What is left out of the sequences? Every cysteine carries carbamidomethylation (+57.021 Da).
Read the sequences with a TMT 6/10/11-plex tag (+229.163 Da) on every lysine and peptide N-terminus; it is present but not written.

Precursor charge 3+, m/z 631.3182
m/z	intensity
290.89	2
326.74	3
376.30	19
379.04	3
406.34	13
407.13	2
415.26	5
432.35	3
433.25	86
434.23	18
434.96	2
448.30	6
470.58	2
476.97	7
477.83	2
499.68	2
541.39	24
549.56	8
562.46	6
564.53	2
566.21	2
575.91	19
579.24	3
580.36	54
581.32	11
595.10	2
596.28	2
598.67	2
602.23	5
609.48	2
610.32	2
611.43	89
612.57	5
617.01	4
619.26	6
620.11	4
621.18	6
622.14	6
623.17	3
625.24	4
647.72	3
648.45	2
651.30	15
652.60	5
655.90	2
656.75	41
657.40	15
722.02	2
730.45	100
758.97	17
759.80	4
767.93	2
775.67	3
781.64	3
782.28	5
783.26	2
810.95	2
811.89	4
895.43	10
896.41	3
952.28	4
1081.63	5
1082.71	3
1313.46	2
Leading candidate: FM(ox)EELGECAFGK
How sure: secure
Formula: C78[13C]8H132N16[15N]2O25S2; Calculated mass: 1890.9262 Da; Cleavages seen: 7 of 11; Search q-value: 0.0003; Source protein: Inactive tyrosine-protein kinase transmembrane receptor ROR1 (ROR1, Q01973); Protein's organism: Homo sapiens; Neutral mass: 1890.933 Da; Stretches of unproven order: F1-E4, G6-E7
Peak assignments:
290.89	2	n/a
326.74	3	n/a
376.30	19	y1
379.04	3	n/a
406.34	13	y5(2+)
407.13	2	n/a
415.26	5	y2-18
432.35	3	n/a
433.25	86	y2
434.23	18	y2 isotope
434.96	2	n/a
448.30	6	n/a
470.58	2	n/a
476.97	7	n/a
477.83	2	n/a
499.68	2	n/a
541.39	24	b7(2+)
549.56	8	n/a
562.46	6	n/a
564.53	2	n/a
566.21	2	n/a
575.91	19	n/a
579.24	3	n/a
580.36	54	y3
581.32	11	y3 isotope
595.10	2	n/a
596.28	2	n/a
598.67	2	n/a
602.23	5	n/a
609.48	2	n/a
610.32	2	n/a
611.43	89	y9-18(2+)
612.57	5	n/a
617.01	4	n/a
619.26	6	n/a
620.11	4	n/a
621.18	6	n/a
622.14	6	n/a
623.17	3	n/a
625.24	4	n/a
647.72	3	b9-18(2+)
648.45	2	n/a
651.30	15	y4
652.60	5	n/a
655.90	2	n/a
656.75	41	b9(2+)
657.40	15	n/a
722.02	2	n/a
730.45	100	b10(2+)
758.97	17	b11(2+)
759.80	4	n/a
767.93	2	n/a
775.67	3	n/a
781.64	3	n/a
782.28	5	b4
783.26	2	b4 isotope
810.95	2	n/a
811.89	4	n/a
895.43	10	b5
896.41	3	b5 isotope
952.28	4	n/a
1081.63	5	b7
1082.71	3	b7 isotope
1313.46	2	n/a

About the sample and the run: The biological source of the sample is Homo sapiens. The sample: material: cells (streptavidin-enriched proximity-labeled proteins); genotype: doxycycline-inducible AT1R-APEX overexpression; extract: biotin-streptavidin enrichment; method: TMT multiplexed labeling, Orbitrap. The protease here was trypsin. Tandem mass spectra were obtained by CID. Fragment m/z values are accurate only to about 0.5.